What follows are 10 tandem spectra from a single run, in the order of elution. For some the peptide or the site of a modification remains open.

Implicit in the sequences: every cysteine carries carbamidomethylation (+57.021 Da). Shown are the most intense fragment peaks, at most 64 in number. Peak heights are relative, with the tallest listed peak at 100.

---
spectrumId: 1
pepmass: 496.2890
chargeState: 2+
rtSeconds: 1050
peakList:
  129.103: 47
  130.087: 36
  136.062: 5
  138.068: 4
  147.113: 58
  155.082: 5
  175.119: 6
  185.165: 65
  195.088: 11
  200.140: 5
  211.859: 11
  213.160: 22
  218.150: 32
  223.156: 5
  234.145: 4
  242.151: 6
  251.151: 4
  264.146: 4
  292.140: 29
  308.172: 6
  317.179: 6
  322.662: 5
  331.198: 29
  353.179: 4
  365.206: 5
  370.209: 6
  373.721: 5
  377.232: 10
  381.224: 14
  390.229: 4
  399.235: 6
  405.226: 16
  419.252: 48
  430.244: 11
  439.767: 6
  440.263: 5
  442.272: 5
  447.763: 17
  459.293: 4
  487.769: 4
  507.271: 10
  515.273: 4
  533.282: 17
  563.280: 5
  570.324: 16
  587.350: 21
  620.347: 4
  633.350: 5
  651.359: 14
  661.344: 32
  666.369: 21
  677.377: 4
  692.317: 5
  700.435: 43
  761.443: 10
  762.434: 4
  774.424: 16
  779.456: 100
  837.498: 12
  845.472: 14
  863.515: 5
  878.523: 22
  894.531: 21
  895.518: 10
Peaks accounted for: {"129.103": "y1-H2O+", "130.087": "y1-NH3+", "147.113": "y1+", "155.082": "b2+", "195.088": "int. GH", "200.140": "y2-H2O+", "218.150": "y2+", "223.156": "int. HL-CO", "242.151": "int. LQ", "251.151": "int. HL", "264.146": "a3+", "292.140": "b3+", "308.172": "int. GHL", "322.662": "b6-NH3++", "370.209": "int. LQQ", "377.232": "a4+", "405.226": "b4+", "419.252": "y7++", "442.272": "y4-NH3+", "447.763": "y8++", "459.293": "y4+", "487.769": "p-NH3++", "507.271": "int. HLQQ", "515.273": "b5-H2O+", "533.282": "b5+", "570.324": "y5-NH3+", "587.350": "y5+", "633.350": "a6+", "661.344": "b6+", "700.435": "y6+", "774.424": "b7+", "837.498": "y7+", "845.472": "b8+", "894.531": "y8+"}
Leading candidate: PGHLQQLAK - 0.99

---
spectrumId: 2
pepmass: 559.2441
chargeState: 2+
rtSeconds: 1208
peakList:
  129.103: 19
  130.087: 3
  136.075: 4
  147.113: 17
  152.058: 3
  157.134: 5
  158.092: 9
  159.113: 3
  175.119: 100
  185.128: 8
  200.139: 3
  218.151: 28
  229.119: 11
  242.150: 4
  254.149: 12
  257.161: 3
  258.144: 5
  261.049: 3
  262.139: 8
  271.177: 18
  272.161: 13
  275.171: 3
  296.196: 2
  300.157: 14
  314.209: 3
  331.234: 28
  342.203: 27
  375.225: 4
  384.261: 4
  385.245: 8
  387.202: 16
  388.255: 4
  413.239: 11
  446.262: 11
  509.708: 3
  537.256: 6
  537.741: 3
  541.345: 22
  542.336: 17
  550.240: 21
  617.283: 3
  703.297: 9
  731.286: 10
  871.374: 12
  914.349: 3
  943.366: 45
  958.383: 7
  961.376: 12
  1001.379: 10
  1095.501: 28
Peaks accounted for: {"136.075": "Y immonium", "158.092": "y1-NH3+", "159.113": "a2+", "175.119": "y1+", "387.202": "y3+", "509.708": "y8++", "550.240": "p-H2O++", "617.283": "y5+", "731.286": "b6+", "914.349": "y7-NH3+", "943.366": "b8+", "1001.379": "y8-NH3+"}
Leading candidate: VSYETEPDR and a sodium ion in place of a proton (+21.982 Da), position not fixed by the fragments - 0.90

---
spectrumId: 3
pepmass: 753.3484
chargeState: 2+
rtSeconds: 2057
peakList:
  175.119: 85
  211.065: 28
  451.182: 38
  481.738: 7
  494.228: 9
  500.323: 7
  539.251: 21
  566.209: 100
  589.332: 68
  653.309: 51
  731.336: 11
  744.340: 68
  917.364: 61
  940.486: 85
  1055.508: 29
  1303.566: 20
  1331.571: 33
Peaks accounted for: {"175.119": "y1+", "451.182": "b4+", "566.209": "b5+", "589.332": "y5+", "744.340": "p-H2O++", "917.364": "b8+", "940.486": "y8+", "1055.508": "y9+", "1331.571": "b12+"}
Leading candidate: AELDDHVDTIAER plus a sodium ion in place of a proton (+21.982 Da), site not determined - 0.40

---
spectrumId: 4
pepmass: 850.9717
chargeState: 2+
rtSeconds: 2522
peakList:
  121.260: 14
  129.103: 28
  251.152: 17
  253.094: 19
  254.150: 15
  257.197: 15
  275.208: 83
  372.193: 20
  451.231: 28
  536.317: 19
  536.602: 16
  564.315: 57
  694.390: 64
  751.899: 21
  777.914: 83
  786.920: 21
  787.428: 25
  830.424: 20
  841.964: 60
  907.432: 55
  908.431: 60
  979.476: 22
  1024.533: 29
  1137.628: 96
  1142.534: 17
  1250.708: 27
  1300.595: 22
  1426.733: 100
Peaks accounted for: {"129.103": "y1-H2O+", "251.152": "int. HL", "253.094": "int. DH", "257.197": "y2-H2O+", "275.208": "y2+", "451.231": "b4+", "536.317": "a5+", "564.315": "b5+", "694.390": "y12++", "751.899": "y13++", "777.914": "b14++", "841.964": "p-H2O++", "1024.533": "y9+", "1137.628": "y10+", "1250.708": "y11+", "1426.733": "b13+"}
Leading candidate: VVDHLLANINVTDKK with a sodium ion in place of a proton (+21.982 Da) (unlocalised) - 0.90

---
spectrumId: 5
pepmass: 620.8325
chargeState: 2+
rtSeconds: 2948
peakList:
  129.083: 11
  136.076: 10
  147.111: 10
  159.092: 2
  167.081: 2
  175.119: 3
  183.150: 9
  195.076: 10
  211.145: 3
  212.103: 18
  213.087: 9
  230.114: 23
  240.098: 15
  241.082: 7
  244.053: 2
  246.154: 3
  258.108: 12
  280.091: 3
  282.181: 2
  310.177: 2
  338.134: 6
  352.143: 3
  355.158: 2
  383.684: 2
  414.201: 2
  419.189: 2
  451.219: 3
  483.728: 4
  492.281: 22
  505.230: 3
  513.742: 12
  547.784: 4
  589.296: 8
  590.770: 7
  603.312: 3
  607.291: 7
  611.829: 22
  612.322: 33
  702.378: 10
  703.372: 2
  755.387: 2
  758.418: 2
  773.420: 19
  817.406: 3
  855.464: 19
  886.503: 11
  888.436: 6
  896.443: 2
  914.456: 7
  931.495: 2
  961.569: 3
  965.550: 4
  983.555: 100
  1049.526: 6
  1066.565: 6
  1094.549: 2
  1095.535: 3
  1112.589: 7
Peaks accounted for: nothing assigned
Leading candidate: unknown

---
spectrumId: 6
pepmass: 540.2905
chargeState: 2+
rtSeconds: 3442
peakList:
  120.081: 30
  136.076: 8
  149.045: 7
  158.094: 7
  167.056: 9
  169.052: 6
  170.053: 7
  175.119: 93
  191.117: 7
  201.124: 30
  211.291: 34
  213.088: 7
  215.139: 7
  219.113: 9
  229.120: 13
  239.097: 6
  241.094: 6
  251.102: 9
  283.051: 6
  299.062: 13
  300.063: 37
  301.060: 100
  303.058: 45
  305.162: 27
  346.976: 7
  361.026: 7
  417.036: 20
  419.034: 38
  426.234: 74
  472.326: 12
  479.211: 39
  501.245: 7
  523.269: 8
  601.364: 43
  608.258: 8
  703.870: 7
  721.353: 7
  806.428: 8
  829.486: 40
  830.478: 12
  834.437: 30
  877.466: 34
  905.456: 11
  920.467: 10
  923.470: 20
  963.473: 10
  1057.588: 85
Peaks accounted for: {"158.094": "y1-NH3+", "175.119": "y1+", "251.102": "b2+", "472.326": "y4+", "479.211": "b4+", "601.364": "y5+", "608.258": "b5+", "806.428": "a7+", "829.486": "y7+", "834.437": "b7+", "877.466": "a8+", "905.456": "b8+", "963.473": "y8-NH3+"}
Leading candidate: VELDELLAR, carrying a sodium ion in place of a proton (+21.982 Da) at an undetermined site - 0.90

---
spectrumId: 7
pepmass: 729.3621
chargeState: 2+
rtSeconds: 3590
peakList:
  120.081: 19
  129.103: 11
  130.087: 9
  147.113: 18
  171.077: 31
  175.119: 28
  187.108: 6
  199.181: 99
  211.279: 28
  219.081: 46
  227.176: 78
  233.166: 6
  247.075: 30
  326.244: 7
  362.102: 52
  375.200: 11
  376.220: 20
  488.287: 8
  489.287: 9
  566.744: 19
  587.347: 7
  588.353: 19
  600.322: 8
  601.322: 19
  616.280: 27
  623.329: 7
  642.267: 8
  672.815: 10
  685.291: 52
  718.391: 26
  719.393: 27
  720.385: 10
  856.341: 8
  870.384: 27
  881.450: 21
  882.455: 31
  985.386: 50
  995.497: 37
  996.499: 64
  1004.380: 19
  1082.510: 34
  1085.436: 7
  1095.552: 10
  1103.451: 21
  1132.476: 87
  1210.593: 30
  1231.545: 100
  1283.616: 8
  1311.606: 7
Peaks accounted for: {"120.081": "F immonium", "129.103": "y1-H2O+", "130.087": "y1-NH3+", "147.113": "y1+", "199.181": "a2+", "227.176": "b2+", "326.244": "b3+", "376.220": "y4+", "566.744": "y10++", "616.280": "y11++", "642.267": "y6+", "672.815": "y12++", "870.384": "y8+", "1082.510": "b9+", "1132.476": "y10+", "1231.545": "y11+", "1283.616": "a12+", "1311.606": "b12+"}
Leading candidate: LIVFDIDEDTGAK, carrying a sodium ion in place of a proton (+21.982 Da) at an undetermined site - 0.90

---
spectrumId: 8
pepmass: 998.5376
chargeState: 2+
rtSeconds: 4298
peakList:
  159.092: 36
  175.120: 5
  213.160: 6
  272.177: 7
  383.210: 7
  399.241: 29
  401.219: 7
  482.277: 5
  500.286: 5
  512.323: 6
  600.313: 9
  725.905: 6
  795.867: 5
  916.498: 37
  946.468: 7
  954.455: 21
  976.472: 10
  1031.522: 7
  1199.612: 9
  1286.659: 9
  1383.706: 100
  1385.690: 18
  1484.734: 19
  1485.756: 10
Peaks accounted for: {"159.092": "W immonium", "175.120": "y1+", "213.160": "b2+", "383.210": "int. WLT-H2O", "399.241": "b3+", "401.219": "int. WLT", "500.286": "int. VWLT", "512.323": "b4+", "600.313": "y11++", "916.498": "y8+", "1031.522": "y9+", "1199.612": "y11+", "1286.659": "y12+", "1383.706": "y13+", "1484.734": "y14+"}
Leading candidate: IVWLTPSPAN(deam)NTWGIAVR - 0.95

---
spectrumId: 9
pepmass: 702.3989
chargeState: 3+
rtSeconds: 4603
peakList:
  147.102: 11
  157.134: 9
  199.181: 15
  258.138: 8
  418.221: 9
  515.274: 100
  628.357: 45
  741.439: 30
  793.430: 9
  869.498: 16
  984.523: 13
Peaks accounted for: {"199.181": "a2+", "258.138": "y4++", "418.221": "y3+", "515.274": "y4+", "628.357": "y5+", "741.439": "y6+", "869.498": "y7+", "984.523": "y8+"}
Leading candidate: ILSGAVVDPVGIDQLLPGWR - 0.90

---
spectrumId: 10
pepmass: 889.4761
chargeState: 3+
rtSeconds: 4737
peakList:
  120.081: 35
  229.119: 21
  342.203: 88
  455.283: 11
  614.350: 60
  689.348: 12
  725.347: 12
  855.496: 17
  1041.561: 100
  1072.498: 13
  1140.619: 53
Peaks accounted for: {"120.081": "F immonium", "229.119": "b2+", "342.203": "b3+", "455.283": "b4+", "614.350": "y6+", "855.496": "y8+", "1041.561": "y10+", "1140.619": "y11+"}
Leading candidate: IDIIPWSPDAASFIVN(deam)ALQPAEVAK - 0.90

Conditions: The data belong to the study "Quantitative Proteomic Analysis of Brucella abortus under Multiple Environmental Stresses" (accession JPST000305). Organism(s): Brucella abortus. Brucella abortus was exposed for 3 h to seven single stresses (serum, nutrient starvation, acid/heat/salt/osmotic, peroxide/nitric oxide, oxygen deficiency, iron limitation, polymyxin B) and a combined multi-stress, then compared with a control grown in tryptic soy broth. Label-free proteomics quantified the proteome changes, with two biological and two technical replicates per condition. The peptides result from digestion with trypsin. Acquisition was done on Q Exactive.